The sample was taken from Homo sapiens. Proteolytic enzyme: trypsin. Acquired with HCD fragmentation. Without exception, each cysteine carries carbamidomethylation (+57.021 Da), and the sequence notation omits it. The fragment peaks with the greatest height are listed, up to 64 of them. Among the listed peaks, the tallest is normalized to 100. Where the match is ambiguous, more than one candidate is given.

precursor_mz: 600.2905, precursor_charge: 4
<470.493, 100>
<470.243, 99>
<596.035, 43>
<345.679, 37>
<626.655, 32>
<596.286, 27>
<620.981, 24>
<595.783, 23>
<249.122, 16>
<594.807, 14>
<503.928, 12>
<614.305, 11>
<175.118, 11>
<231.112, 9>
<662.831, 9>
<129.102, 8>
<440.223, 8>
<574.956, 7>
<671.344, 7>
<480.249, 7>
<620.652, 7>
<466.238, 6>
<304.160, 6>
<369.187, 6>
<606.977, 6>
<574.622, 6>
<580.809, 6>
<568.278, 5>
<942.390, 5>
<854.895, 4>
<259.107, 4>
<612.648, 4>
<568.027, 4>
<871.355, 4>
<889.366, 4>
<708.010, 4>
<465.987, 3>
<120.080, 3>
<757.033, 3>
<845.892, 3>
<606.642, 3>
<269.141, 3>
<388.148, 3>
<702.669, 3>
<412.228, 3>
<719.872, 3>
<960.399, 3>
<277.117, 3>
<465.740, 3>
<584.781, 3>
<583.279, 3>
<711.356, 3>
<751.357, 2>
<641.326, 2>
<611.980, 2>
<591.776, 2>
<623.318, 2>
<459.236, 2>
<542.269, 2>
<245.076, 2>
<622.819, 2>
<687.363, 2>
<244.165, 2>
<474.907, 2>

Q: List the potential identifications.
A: EFEDPRDAPPPTRAETREER (high)

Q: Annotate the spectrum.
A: y1 at 175.118 | y2 at 304.160 | y5^2 at 345.679 | y10^2 at 622.819 | y11^2 at 671.344 | y12^2 at 719.872 | y12^3 at 480.249 | y13^3 at 503.928 | y14^3 at 542.269 | y16^3 at 626.655 | y18^3 at 708.010 | y19^3 at 757.033 | y19^4 at 568.027 | b2 at 277.117 | b7 at 889.366 | b8 at 960.399 | b15^2 at 854.895 | y10-NH3^2 at 614.305 | y11-NH3^2 at 662.831 | y12-NH3^2 at 711.356 | b2-H2O at 259.107 | b3-H2O at 388.148 | b7-H2O at 871.355 | b8-H2O at 942.390 | b15-H2O^2 at 845.892 | a2 at 249.122 | prec-H2O^4 at 595.783 | prec-NH3^4 at 596.035 | int ED at 245.076 | int DPR at 369.187 | int PRDA at 440.223 | imm(F) at 120.080 | y19^4 13C at 568.278 | prec-NH3^4 13C at 596.286 | y10^2 13C at 623.318